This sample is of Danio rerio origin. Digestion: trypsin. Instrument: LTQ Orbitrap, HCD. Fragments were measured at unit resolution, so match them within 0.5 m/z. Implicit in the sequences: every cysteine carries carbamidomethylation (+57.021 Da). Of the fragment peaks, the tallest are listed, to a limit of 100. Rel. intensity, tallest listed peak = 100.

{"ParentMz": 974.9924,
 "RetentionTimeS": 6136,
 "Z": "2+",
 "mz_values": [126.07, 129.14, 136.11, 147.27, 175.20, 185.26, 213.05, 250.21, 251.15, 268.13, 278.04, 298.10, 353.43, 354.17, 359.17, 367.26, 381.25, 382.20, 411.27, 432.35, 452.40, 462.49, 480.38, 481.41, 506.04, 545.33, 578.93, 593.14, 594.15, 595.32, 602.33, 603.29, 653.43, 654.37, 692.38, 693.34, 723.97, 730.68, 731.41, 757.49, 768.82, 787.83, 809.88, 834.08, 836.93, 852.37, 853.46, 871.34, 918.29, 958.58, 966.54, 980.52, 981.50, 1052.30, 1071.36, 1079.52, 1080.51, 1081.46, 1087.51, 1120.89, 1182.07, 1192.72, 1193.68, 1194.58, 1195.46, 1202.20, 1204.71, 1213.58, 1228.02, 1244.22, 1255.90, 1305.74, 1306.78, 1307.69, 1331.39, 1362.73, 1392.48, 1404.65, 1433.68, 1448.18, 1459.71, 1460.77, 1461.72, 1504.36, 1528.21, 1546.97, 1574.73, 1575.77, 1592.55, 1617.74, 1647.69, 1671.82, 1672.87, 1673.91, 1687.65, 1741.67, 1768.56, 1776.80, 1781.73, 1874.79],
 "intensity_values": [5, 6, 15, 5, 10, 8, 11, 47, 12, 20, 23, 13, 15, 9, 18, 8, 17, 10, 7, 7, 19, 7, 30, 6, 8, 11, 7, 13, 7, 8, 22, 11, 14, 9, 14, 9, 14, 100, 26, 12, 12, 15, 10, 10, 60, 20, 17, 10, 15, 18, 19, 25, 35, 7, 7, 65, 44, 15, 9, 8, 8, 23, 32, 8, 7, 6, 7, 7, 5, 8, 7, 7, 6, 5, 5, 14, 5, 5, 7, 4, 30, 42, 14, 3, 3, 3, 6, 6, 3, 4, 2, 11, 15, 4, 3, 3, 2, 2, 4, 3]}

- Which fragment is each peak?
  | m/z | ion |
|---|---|
| 175.20 | y1 +R |
| 359.17 | y3 +AL |
| 545.33 | y5 +AD |
| 602.33 | y6 +G |
| 980.52 | y9 +QSY |
| 1079.52 | y10 +V |
| 1192.72 | y11 +I |
| 1305.74 | y12 +L |
| 653.43 | y12 2+ |
| 1362.73 | y13 +G |
| 1459.71 | y14 +P |
| 730.68 | y14 2+ |
| 1574.73 | y15 +D |
| 787.83 | y15 2+ |
| 1671.82 | y16 +P |
| 836.93 | y16 2+ |
| 278.04 | b2 +NY |
| 757.49 | b7 |
| 1404.65 | b13 |
| 250.21 | a2 |
| 852.37 | y8 or b8-H2O |
| 136.11 | Y immonium |
| 603.29 | y6 isotope |
| 1080.51 | y10 isotope |
| 1306.78 | y12 isotope |
| 1575.77 | y15 isotope |

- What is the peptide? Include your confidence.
  NYPDPGLIVQSYGADALR [99%]

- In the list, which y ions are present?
  y1, y3, y5, y6, y9, y10, y11, y12, y13, y14, y15 and y16.

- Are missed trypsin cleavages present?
  The peptide contains none.

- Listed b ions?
  b2, b7 and b13.

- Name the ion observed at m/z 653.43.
  At m/z 653.43: y12 2+, corresponding to the last 12 residues (LIVQSYGADALR), charge 2+.